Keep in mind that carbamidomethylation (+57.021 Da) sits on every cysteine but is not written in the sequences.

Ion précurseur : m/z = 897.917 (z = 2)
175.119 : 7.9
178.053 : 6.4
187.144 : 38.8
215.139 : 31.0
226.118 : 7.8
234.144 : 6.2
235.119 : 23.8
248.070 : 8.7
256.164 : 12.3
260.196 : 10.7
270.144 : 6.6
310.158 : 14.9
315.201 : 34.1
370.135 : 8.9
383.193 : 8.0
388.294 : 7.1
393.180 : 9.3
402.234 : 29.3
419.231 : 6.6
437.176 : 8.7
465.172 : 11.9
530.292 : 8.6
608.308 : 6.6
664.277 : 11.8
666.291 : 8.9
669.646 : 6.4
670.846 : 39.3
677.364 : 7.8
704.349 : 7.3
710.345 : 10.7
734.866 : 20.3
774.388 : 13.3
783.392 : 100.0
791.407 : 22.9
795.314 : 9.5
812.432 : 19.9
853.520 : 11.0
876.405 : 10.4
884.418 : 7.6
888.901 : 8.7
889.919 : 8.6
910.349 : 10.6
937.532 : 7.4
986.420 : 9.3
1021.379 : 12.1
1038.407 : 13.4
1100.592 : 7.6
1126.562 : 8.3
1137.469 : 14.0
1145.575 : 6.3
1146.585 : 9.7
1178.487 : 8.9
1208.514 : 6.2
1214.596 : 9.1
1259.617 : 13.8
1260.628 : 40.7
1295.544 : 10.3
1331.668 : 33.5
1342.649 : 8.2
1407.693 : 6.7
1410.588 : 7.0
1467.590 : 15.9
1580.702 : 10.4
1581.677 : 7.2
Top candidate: TILGDSAVQDMGEEDSK
ID confidence: 90%
Other candidates: none in contention
Modified residues: none; Molecular formula: C72H119N19O32S; Monoisotopic mass: 1793.7989 Da; Bond coverage: 11 of 16; Observed mass: 1793.819 Da; Order not shown by the fragments: T1-I2, G12-D15, S16-K17
Ion assignments: 187.144 = a2, 215.139 = b2, 1467.590 = y14, 1137.469 = y10, 1038.407 = y9, 1021.379 = y9-NH3, 664.277 = y6, 910.349 = y8, 1580.702 = y15, 1295.544 = y12, 795.314 = y7, 888.901 = parent-H2O²⁺, 1410.588 = y13, 1208.514 = y11, 234.144 = y2

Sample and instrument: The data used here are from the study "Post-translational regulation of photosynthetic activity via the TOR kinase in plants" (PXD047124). Sample source (organism): Nicotiana benthamiana. Sample conditions: material: leaf; treatment: biotin labelling; extract: streptavidin enrichment of biotinylated proteins. The peptides result from digestion with trypsin. Run on Q Exactive, fragmented with HCD.